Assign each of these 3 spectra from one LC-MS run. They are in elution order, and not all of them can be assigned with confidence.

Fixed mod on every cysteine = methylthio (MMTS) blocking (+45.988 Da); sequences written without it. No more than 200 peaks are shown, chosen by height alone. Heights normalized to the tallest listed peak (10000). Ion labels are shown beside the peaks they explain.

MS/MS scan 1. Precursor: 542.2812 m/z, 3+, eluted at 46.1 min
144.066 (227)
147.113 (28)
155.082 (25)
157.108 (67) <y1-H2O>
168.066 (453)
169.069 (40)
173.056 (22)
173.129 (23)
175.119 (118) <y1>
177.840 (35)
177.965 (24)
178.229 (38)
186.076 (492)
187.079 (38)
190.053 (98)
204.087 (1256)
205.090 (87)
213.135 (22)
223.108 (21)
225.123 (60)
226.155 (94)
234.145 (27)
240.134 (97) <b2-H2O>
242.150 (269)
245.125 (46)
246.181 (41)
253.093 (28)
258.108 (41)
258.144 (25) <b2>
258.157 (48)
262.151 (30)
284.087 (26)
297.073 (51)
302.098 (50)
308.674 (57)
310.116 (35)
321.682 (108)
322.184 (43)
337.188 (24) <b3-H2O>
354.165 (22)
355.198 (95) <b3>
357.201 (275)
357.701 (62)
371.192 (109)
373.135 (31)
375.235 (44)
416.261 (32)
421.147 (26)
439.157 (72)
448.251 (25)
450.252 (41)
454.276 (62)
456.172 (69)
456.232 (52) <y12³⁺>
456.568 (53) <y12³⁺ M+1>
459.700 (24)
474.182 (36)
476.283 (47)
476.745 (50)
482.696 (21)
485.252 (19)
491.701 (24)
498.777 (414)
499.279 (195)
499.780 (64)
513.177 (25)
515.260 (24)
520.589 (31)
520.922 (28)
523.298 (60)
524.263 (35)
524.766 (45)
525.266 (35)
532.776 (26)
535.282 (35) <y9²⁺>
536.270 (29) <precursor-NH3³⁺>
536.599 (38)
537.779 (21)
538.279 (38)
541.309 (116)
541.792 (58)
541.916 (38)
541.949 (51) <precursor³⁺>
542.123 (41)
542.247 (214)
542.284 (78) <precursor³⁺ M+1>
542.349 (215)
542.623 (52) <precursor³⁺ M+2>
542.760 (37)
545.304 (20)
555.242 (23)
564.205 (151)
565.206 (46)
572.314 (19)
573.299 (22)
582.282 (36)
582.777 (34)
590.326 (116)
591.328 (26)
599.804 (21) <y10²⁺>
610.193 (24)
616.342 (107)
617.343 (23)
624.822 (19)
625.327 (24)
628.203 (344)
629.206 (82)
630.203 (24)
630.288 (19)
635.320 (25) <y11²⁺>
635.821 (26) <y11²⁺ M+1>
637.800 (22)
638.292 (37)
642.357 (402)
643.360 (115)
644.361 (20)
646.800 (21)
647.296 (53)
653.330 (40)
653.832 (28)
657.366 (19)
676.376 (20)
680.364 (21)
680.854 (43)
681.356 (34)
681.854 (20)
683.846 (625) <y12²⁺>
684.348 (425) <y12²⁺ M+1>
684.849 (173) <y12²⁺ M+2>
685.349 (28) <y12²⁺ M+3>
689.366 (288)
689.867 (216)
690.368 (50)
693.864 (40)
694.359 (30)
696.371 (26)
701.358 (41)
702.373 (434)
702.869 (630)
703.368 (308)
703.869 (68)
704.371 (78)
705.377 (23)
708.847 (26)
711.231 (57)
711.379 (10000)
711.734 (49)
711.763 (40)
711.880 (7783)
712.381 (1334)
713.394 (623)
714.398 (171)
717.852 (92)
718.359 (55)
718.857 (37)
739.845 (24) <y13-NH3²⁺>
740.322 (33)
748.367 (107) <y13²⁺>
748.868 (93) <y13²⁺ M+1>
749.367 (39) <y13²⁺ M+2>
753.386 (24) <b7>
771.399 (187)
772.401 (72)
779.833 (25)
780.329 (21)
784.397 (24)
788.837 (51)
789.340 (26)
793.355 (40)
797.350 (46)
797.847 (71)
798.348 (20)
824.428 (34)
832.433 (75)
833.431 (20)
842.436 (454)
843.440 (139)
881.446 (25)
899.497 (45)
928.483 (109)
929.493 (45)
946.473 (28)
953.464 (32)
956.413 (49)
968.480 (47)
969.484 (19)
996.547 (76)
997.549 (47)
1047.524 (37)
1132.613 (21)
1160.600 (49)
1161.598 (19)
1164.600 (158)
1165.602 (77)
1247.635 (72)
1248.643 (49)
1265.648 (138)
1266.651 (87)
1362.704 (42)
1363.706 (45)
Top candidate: KEPAETPRPAEGWR with an M+1 precursor
Reliability: possible
Close rivals: none

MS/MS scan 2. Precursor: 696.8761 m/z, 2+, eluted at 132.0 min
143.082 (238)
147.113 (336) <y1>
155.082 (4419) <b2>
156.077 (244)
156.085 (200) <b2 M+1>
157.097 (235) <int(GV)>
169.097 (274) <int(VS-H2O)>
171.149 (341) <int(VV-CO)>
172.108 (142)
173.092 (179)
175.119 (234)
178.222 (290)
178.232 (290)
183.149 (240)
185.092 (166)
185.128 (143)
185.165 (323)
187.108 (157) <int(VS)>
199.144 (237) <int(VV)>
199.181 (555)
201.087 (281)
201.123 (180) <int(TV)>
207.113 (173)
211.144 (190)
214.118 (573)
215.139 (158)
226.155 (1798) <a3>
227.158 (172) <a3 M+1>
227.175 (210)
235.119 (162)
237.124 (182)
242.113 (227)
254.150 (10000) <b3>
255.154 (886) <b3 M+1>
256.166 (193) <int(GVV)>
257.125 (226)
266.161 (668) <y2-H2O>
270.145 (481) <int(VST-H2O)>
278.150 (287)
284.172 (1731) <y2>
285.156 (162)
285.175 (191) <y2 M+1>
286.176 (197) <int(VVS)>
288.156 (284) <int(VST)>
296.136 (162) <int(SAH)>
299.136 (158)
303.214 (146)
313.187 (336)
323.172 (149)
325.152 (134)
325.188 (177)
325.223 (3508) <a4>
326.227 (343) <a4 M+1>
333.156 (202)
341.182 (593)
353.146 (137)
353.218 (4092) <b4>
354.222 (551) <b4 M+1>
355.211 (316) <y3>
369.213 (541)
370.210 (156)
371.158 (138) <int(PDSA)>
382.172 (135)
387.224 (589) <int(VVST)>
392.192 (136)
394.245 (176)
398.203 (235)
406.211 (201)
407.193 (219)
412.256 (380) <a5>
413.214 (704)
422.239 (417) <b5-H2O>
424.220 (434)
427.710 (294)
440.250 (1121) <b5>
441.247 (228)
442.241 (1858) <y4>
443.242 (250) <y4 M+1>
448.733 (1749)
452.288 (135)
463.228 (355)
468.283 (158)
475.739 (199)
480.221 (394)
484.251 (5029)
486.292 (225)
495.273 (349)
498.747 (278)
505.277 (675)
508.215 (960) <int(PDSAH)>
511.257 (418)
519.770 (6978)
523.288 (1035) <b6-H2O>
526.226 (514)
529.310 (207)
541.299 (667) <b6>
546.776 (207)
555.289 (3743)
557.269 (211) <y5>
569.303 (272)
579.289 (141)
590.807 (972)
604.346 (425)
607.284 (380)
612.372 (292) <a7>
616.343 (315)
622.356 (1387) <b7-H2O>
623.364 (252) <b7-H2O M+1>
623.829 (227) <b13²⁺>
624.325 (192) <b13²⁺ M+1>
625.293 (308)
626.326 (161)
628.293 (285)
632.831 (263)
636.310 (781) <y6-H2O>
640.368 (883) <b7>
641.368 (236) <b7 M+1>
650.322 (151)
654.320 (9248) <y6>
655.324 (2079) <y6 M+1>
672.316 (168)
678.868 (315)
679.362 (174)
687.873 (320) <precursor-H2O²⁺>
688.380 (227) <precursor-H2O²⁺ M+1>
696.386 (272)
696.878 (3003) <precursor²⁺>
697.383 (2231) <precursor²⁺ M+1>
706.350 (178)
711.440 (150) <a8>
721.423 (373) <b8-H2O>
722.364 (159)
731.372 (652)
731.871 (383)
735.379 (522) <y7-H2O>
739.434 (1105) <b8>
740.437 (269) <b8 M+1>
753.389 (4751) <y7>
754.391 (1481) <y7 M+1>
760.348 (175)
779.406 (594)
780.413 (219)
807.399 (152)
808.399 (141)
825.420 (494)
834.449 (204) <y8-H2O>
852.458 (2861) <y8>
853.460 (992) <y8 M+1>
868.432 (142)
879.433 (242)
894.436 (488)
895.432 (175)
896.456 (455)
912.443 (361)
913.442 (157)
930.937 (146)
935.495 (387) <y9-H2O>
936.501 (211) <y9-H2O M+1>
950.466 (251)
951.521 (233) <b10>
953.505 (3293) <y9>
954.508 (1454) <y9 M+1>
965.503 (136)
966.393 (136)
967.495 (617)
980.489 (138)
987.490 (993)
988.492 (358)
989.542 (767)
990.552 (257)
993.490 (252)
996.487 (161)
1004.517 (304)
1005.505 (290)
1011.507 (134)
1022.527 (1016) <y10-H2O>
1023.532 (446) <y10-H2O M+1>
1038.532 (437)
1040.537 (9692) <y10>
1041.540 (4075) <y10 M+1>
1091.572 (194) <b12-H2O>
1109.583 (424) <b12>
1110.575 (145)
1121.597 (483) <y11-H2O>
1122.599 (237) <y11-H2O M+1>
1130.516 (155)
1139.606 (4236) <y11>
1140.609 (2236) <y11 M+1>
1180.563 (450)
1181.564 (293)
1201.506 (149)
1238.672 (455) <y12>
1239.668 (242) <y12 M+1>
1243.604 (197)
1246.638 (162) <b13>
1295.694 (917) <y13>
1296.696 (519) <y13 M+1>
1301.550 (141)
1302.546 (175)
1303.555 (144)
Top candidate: PGVVSTVVPDSAHK
Reliability: confident
Close rivals: none

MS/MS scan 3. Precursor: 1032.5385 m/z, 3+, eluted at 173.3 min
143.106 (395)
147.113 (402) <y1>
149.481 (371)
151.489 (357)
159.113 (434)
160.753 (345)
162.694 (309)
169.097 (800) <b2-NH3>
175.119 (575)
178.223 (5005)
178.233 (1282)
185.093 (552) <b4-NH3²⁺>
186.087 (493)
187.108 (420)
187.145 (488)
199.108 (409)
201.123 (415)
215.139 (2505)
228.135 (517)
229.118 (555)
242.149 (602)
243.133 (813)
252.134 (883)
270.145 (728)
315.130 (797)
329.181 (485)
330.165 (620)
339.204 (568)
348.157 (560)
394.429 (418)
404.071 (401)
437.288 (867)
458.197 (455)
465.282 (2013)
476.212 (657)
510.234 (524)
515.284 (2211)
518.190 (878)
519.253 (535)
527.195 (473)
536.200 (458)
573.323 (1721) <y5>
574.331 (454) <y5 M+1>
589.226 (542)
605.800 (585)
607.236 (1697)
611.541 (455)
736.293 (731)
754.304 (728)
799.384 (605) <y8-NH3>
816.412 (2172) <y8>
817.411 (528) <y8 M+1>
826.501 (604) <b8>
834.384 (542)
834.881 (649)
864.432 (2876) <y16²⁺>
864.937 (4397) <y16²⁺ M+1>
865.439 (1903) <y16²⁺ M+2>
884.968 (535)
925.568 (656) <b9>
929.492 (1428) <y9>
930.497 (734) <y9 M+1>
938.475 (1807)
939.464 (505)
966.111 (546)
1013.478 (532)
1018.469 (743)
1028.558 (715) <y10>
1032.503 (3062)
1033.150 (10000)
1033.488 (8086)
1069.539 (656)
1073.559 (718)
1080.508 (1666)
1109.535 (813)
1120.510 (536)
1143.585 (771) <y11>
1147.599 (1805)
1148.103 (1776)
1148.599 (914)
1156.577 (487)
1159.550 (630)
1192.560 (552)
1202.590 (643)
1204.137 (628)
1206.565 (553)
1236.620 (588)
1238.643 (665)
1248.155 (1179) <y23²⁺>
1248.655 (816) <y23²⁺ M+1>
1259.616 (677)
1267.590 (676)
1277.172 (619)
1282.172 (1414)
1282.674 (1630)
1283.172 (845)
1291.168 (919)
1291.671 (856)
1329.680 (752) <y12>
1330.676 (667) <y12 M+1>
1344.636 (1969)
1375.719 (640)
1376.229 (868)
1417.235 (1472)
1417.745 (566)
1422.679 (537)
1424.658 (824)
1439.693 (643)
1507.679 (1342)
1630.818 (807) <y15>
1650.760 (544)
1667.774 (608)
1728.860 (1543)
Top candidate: GKAEITLLVQGQEPPGFWDVLGGEPSEIK with an M+1 precursor
Reliability: possible
Close rivals: GKAEITLLVQGQ(deam)EPPGFWDVLGGEPSEIK - unlikely; GKAEITLLVQ(deam)GQEPPGFWDVLGGEPSEIK - unlikely
Deamidation and a 13C precursor both add about 1 Da.

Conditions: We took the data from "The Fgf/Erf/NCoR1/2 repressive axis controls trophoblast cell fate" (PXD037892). Source organism: Mus musculus. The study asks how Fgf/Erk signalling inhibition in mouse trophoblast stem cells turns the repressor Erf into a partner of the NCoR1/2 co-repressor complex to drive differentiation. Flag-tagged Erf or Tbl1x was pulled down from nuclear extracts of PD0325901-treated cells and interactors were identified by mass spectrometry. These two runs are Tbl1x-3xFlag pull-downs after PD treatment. Anti-FLAG M2 co-immunoprecipitation from nuclear extracts of Tbl1x-3xFlag trophoblast stem cells; on-bead trypsin/LysC digestion; nano RSLC coupled to Orbitrap Fusion Lumos or Q Exactive HF. Recorded for this sample: strain: TSGFP trophoblast stem cell line; material: trophoblast stem cells; genotype: Tbl1x-3xFlag overexpression; treatment: PD0325901; dose: 3 µM; extract: anti-FLAG co-immunoprecipitation of nuclear extract, on-bead digest; method: Orbitrap Fusion Lumos. Digestion enzyme: trypsin. Fragmentation | HCD.